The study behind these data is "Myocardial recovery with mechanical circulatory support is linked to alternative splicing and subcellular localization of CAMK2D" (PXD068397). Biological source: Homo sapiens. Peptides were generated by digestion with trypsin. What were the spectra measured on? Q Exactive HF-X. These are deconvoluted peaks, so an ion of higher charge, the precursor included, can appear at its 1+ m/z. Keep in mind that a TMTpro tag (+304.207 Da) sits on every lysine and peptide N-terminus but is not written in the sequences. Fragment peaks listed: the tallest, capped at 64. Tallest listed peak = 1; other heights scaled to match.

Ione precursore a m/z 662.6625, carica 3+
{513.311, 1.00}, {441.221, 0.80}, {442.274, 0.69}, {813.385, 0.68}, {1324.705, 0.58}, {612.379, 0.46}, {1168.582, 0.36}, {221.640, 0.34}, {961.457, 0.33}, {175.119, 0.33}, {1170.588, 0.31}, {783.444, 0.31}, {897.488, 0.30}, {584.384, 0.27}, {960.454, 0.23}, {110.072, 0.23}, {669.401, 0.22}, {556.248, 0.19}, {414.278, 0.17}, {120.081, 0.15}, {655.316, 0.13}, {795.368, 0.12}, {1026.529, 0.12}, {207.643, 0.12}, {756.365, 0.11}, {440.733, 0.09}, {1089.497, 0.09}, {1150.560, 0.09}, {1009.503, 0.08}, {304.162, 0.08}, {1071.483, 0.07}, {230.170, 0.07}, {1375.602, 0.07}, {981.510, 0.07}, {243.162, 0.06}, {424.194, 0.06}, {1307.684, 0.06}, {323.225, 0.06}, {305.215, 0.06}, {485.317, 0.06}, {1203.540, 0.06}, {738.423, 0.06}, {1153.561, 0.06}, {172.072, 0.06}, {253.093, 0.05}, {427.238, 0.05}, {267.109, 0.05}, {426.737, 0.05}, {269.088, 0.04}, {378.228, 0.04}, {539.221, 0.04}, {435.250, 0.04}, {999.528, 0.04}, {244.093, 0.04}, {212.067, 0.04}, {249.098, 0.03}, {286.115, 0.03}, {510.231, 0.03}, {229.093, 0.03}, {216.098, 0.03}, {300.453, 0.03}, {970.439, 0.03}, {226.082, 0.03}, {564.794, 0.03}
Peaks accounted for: 175.119 y1 +R, 304.162 y2 +E, 441.221 y3 +H, 556.248 y4 +D, 655.316 y5 +V, 756.365 y6 +T, 813.385 y7 +G, 960.454 y8 +F, 1089.497 y9 +E, 1203.540 y10 +N, 442.274 b1 +H, 221.640 b1²⁺, 513.311 b2 +A, 612.379 b3 +V, 669.401 b4 +G, 783.444 b5 +N, 897.488 b6 +N, 1026.529 b7 +E, 424.194 y3-NH3, 539.221 y4-NH3, 795.368 y7-H2O, 1071.483 y9-H2O, 440.733 b6-NH3²⁺, 1009.503 b7-NH3, 414.278 a1, 485.317 a2, 584.384 a3, 172.072 internal GN, 216.098 internal NE-CO, 226.082 internal NE-H2O, 229.093 internal NN, 244.093 internal NE, 249.098 internal HE-H2O, 253.093 internal DH, 267.109 internal HE, 286.115 internal GNN, 110.072 immonium H, 120.081 immonium F, 305.215 tag ion
Likeliest peptide: HAVGNNEFGTVDHER (99%)
Chemical formula: C78[13C]7H129N25[15N]2O28; Calculated mass: 1984.9676 Da; Precursor mass error: -1.0 ppm; Share of listed intensity explained: 74%; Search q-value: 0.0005; Protein match: [Pyruvate dehydrogenase [acetyl-transferring]]-phosphatase 1, mitochondrial (PDP1, Q9P0J1); Protein positions: 485-499; Organism: Homo sapiens; Neutral mass: 1984.966 Da